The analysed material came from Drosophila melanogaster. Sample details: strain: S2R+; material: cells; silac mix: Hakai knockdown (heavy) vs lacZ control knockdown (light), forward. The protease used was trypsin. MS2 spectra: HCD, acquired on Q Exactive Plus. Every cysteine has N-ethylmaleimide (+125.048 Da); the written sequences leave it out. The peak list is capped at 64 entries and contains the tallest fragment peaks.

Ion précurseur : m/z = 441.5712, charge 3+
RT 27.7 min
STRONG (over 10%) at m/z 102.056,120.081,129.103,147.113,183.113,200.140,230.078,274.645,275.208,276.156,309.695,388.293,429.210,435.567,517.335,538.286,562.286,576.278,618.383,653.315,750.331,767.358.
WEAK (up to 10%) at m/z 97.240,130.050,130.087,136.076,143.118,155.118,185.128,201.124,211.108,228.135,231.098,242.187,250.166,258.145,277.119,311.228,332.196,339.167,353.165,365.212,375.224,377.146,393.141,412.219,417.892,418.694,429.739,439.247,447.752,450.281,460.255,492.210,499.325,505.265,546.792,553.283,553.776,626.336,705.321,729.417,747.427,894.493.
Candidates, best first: {"AKNDFETEIKK": "99%"}
Modified residues: none | Chemical formula: C58H95N15O20 | Error: +3.0 ppm | Protein: Sphingosine-1-phosphate lyase (Sply, Q9V7Y2) | Position in protein: 82-92
Labelled peaks: 129.10 [y1-H2O], 618.38 [y5], 102.06 [E immonium], 120.08 [F immonium], 562.29 [y9^2], 147.11 [y1], 309.70 [y5^2], 435.57 [precursor-H2O^3], 429.21 [b4], 517.34 [y4], 576.28 [b5], 183.11 [b2-NH3], 388.29 [y3], 275.21 [y2], 200.14 [b2], 230.08 [internal ND], 130.09 [y1-NH3], 747.43 [y6], 626.34 [y10^2], 242.19 [internal IK], 894.49 [y7], 417.89 [y10^3], 377.15 [internal NDF], 231.10 [internal ET], 447.75 [y7^2], 729.42 [y6-H2O], 705.32 [b6], 365.21 [y6-H2O^2], 499.33 [y4-H2O], 553.28 [y9-H2O^2], 250.17 [y4-H2O^2], 505.27 [y8^2], 353.17 [b6^2], 553.78 [y9-NH3^2], 277.12 [internal FE]
Probably co-isolated: INDYVEK/2 at m/z 440.73, with 228.14 [b2], 276.16 [y2], 375.22 [y3], 538.29 [y4], 653.32 [y5], 767.36 [y6]